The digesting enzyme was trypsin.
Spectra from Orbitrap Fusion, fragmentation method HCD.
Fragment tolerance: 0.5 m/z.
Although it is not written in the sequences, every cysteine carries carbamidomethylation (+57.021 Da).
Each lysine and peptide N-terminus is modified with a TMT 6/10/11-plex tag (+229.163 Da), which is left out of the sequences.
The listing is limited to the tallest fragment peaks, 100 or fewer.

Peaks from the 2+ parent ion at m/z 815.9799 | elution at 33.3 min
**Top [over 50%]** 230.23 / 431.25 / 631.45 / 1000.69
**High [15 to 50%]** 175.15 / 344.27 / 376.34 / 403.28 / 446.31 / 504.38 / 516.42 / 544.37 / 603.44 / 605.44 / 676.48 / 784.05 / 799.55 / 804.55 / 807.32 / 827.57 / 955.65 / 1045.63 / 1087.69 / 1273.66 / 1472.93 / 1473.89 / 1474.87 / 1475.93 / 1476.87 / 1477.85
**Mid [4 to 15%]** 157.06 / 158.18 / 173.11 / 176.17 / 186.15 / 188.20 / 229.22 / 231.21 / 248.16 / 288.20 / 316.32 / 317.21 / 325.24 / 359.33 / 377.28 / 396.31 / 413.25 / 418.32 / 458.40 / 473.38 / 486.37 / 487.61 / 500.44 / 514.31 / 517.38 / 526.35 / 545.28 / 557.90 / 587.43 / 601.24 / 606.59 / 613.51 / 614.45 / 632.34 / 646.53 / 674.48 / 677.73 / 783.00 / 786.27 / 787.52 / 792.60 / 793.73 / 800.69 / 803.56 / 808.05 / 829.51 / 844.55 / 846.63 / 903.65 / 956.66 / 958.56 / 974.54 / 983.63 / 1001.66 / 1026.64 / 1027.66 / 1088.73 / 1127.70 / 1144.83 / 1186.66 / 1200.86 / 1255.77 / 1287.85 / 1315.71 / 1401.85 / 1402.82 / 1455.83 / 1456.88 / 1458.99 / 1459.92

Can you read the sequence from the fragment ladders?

For the precursor at m/z 815.9799 in charge state 2+, the neutral mass is 1629.945 Da.

y series, C-terminal residue first, counted from water plus a proton (19.018):
y1 376.34: +357.32 = K(+229.16)
y2 504.38: +128.04 = Q
y3 605.44: +101.06 = T
y4 676.48: +71.04 = A
y5 804.55: +128.07 = Q
y6 903.65: +99.10 = V
y7 1000.69: +97.04 = P
y8 1087.69: +87.00 = S
y9 1200.86: +113.17 = L/I
y10 1287.85: +86.99 = S
Beyond the last y ion, up to the whole peptide (MH+): 343.10 = N with the terminal +229.16

b ladder (N-terminus first), start = proton (1.007):
b1 344.27: +343.26 = N with the terminal +229.16
b2 431.25: +86.98 = S
b3 544.37: +113.12 = L/I
b4 631.45: +87.08 = S
b6 827.57: +196.12 = possibly P + V
b7 955.65: +128.08 = Q
b8 1026.64: +70.99 = A
b9 1127.70: +101.06 = T
b10 1255.77: +128.07 = Q
Step from the last b ion to MH+ less water: 357.17 = K(+229.16)

The matched sequence, NSLSPVQATQK, has a theoretical mass of 1629.946 Da. The masses do not tell L from I, so that choice is not read from the ladders.

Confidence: 0.99
Identified fragments: a1 = 316.32, b1 = 344.27, y1-NH3 = 359.33, y1 = 376.34, y1 13C = 377.28, a2 = 403.28, b2-H2O = 413.25, b2 = 431.25, y2-H2O = 486.37, y2 = 504.38, a3 = 516.42, b3-H2O = 526.35, b3 = 544.37, b3 13C = 545.28, y3-H2O = 587.43, a4 = 603.44, y3 = 605.44, y3 13C = 606.59, b4-H2O = 613.51, b4 = 631.45, b4 13C = 632.34, y4 = 676.48, y5-NH3 = 787.52, a6 = 799.55, y5 = 804.55, p-H2O^2 = 807.32, b6 = 827.57, y6 = 903.65, b7 = 955.65, b7 13C = 956.66, y7-NH3 = 983.63, y7 = 1000.69, y7 13C = 1001.66, b8 = 1026.64, b8 13C = 1027.66, y8 = 1087.69, y8 13C = 1088.73, b9 = 1127.70, y9 = 1200.86, b10 = 1255.77, y10 = 1287.85